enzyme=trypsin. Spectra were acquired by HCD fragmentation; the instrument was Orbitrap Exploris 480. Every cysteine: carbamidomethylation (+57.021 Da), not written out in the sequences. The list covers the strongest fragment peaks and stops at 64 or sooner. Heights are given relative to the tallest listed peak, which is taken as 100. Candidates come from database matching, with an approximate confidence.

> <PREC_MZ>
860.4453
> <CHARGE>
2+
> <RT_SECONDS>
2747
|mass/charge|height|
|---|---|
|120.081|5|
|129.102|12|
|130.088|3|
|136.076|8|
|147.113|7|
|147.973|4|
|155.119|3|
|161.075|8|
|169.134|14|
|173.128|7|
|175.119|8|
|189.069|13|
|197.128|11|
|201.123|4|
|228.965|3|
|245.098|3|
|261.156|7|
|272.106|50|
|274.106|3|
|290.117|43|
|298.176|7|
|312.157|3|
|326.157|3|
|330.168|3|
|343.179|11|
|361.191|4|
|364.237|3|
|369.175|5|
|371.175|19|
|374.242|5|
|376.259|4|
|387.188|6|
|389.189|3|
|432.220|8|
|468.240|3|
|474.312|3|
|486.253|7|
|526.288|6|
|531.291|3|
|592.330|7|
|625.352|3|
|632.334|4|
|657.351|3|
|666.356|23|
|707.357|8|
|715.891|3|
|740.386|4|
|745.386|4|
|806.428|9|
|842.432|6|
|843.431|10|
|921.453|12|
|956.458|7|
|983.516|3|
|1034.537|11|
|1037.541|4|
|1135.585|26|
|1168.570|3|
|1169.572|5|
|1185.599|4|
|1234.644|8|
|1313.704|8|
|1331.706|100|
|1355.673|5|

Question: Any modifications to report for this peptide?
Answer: The answer is no.

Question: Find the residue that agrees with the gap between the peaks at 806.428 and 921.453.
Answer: Delta = 115.025; match: aspartate (D) (residue mass 115.027).

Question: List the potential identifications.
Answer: GMTVPVTLDVDTDTKK [0.99]

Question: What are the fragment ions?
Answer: y1 147.113, y3 376.259, y5 592.330, y6 707.357, y7 806.428, y8 921.453, y9 1034.537, y10 1135.585, y11 1234.644, y12 1331.706, y12++ 666.356, y13++ 715.891, b2 189.069, b3 290.117, b4 389.189, y1-H2O 129.102, y1-NH3 130.088, y12-H2O 1313.704, y12-H2O++ 657.351, b3-H2O 272.106, b4-H2O 371.175, a2 161.075, a4 361.191, VP-CO internal 169.134, TV-CO internal 173.128, VP internal 197.128, TV internal 201.123, TVP internal 298.176, TLD-H2O internal 312.157, TLD internal 330.168, PVTLD internal 526.288, PVTLDV internal 625.352

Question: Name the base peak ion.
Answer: m/z 1331.706 is y12: the last 12 residues (PVTLDVDTDTKK), charge 1+.